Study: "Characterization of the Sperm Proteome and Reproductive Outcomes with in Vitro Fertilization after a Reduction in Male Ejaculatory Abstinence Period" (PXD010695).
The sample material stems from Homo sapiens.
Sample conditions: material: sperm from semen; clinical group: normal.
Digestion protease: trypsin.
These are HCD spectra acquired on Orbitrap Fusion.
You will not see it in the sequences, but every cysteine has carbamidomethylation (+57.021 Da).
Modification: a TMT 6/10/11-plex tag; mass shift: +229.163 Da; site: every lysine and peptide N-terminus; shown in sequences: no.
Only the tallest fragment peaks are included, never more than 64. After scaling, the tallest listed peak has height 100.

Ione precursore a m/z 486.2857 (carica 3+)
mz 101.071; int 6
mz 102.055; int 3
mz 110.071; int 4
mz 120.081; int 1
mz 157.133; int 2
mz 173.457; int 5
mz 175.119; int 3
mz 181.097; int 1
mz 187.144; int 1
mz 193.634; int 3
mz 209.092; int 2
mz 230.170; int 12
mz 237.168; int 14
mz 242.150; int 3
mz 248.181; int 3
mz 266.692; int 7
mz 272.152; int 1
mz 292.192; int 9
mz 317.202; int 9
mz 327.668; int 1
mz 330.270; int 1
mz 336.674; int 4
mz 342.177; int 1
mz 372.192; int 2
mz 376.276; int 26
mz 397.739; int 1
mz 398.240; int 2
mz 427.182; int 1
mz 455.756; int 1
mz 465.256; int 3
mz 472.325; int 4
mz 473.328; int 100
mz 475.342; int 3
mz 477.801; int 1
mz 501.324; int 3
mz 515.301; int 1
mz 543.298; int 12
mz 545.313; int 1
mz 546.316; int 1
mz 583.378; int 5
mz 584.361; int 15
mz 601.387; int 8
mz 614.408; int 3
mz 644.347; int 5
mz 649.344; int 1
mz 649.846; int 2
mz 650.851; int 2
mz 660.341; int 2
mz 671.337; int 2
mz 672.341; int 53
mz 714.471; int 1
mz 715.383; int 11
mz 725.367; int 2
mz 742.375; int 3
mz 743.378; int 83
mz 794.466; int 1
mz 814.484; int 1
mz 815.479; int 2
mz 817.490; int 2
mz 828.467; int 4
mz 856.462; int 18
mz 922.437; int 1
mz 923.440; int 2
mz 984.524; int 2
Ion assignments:
101.071,Q immonium
102.055,E immonium
230.170,intact tag
237.168,y2²⁺
242.150,internal IQ
317.202,b1
376.276,y1
427.182,internal PEEA
473.328,y2
515.301,a3
543.298,b3
583.378,y3-H2O
584.361,y3-NH3
601.387,y3
644.347,a4
672.341,b4
714.471,y4
715.383,a5
725.367,b5-H2O
743.378,b5
828.467,a6
856.462,b6
984.524,b7
Interpretation: SPEEAIQPK 99%
Elemental formula: C59[13C]8H111N13[15N]2O20; Calculated mass: 1455.8339 Da; Error: +0.9 ppm; Share of listed intensity explained: 80%; Bond coverage: 7 of 8; Order taken from the database: P2-E3